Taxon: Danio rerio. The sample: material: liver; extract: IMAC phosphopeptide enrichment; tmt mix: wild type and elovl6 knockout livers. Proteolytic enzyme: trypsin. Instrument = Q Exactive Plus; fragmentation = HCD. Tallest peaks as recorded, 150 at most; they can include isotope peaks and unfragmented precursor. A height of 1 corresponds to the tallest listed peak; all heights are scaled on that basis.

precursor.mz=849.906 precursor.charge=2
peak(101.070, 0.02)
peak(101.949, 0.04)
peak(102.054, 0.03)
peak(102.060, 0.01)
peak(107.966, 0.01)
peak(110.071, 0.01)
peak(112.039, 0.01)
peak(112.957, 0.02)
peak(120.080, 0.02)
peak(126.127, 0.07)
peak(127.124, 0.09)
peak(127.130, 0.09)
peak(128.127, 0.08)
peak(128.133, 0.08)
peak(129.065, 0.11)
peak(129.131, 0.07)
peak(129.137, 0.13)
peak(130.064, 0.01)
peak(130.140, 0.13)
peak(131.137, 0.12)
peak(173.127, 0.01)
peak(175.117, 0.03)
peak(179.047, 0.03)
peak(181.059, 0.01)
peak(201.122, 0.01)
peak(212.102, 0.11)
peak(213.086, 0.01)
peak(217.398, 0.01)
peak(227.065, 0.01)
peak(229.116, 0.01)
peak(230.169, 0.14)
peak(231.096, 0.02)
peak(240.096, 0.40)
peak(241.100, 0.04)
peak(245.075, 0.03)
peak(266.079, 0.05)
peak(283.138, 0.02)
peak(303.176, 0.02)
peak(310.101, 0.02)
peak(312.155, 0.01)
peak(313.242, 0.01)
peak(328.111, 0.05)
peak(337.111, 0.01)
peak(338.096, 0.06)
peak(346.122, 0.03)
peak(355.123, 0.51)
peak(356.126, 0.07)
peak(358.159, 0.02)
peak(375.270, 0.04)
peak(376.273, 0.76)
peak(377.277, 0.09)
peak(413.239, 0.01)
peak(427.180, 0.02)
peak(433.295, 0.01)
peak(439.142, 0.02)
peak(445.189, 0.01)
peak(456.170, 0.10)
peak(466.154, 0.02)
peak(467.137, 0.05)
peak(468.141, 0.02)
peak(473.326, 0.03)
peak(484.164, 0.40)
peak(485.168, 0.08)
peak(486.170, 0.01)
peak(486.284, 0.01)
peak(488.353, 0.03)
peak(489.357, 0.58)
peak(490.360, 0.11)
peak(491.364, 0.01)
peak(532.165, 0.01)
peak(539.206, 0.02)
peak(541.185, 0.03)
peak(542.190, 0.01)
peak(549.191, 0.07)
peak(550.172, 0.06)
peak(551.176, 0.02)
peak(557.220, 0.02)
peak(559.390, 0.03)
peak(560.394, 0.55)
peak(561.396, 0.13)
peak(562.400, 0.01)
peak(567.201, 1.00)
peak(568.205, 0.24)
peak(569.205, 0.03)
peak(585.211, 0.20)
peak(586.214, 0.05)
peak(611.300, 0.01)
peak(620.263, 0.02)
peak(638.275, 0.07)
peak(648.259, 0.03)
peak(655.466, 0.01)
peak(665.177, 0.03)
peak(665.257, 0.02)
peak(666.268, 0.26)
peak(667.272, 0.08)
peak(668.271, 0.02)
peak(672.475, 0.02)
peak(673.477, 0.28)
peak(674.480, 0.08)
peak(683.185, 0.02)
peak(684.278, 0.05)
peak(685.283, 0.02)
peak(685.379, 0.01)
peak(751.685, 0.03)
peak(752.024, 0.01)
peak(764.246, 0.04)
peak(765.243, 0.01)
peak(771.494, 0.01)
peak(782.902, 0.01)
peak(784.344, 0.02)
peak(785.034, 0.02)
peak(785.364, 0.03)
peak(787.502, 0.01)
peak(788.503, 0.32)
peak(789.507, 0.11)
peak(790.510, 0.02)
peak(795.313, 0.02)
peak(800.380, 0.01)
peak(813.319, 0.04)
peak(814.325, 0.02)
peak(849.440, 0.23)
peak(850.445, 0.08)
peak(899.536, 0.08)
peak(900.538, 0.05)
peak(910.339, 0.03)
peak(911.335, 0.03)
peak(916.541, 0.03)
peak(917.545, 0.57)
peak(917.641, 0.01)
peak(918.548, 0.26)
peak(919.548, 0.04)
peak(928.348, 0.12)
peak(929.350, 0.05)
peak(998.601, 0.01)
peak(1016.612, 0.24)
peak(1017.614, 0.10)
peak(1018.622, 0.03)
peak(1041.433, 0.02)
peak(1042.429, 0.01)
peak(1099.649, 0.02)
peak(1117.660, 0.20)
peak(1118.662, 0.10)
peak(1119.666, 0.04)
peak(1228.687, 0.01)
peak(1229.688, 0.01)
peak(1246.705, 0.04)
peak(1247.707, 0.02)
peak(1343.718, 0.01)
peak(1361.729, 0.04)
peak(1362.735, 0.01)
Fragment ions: [(376.27, "y1"), (489.36, "y2"), (560.39, "y3"), (673.48, "y4"), (788.50, "y5"), (917.55, "y6"), (1016.61, "y7"), (1117.66, "y8"), (1246.71, "y9"), (1361.73, "y10"), (683.19, "b5"), (655.47, "y4-H2O"), (899.54, "y6-H2O"), (998.60, "y7-H2O"), (1099.65, "y8-H2O"), (1228.69, "y9-H2O"), (1343.72, "y10-H2O"), (240.10, "b2-H3PO4"), (355.12, "b3-H3PO4"), (484.16, "b4-H3PO4"), (585.21, "b5-H3PO4"), (665.18, "b5-H2O"), (684.28, "b6-H3PO4"), (764.25, "b6-H2O"), (813.32, "b7-H3PO4"), (928.35, "b8-H3PO4"), (1041.43, "b9-H3PO4"), (173.13, "internal TV-CO"), (201.12, "internal TV"), (213.09, "internal ET-H2O"), (227.07, "internal DE-H2O"), (229.12, "internal VE"), (231.10, "internal ET"), (245.08, "internal DE"), (328.11, "internal DET-H2O"), (346.12, "internal DET"), (358.16, "internal EDL"), (413.24, "internal DLAL"), (445.19, "internal DETV"), (101.07, "Imm-Q"), (102.05, "Imm-E"), (230.17, "tag ion"), (126.13, "tag reporter"), (127.12, "tag reporter"), (127.13, "tag reporter"), (128.13, "tag reporter"), (128.13, "tag reporter"), (129.13, "tag reporter"), (129.14, "tag reporter"), (130.14, "tag reporter"), (131.14, "tag reporter"), (241.10, "b2-H3PO4 13C"), (356.13, "b3-H3PO4 13C"), (377.28, "y1 13C"), (485.17, "b4-H3PO4 13C"), (486.17, "b4-H3PO4 13C2"), (490.36, "y2 13C"), (491.36, "y2 13C2"), (561.40, "y3 13C"), (562.40, "y3 13C2"), (586.21, "b5-H3PO4 13C"), (674.48, "y4 13C"), (685.28, "b6-H3PO4 13C"), (765.24, "b6-H2O 13C"), (789.51, "y5 13C"), (790.51, "y5 13C2"), (814.33, "b7-H3PO4 13C"), (900.54, "y6-H2O 13C"), (918.55, "y6 13C"), (919.55, "y6 13C2"), (929.35, "b8-H3PO4 13C"), (1017.61, "y7 13C"), (1018.62, "y7 13C2"), (1042.43, "b9-H3PO4 13C"), (1118.66, "y8 13C"), (1119.67, "y8 13C2"), (1229.69, "y9-H2O 13C"), (1247.71, "y9 13C"), (1362.74, "y10 13C")]
ID: [+42.0106]-S[+79.9663]QDETVEDLALK[+229.1629]
P(correct): 99%
Modified residues: acetylation on the N-terminus, phosphorylation on S1 and a TMT 6/10/11-plex tag on K12
Monoisotopic mass: 1697.7964 Da
Backbone bonds with an ion: 10 of 11
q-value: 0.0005
From protein: Protein NOXP20 isoform X1 (fam114a1, A0A8M3B814)
Protein positions: 2-13
Taxon: Danio rerio
Measured neutral mass: 1697.797 Da
Order taken from the database: S1-Q2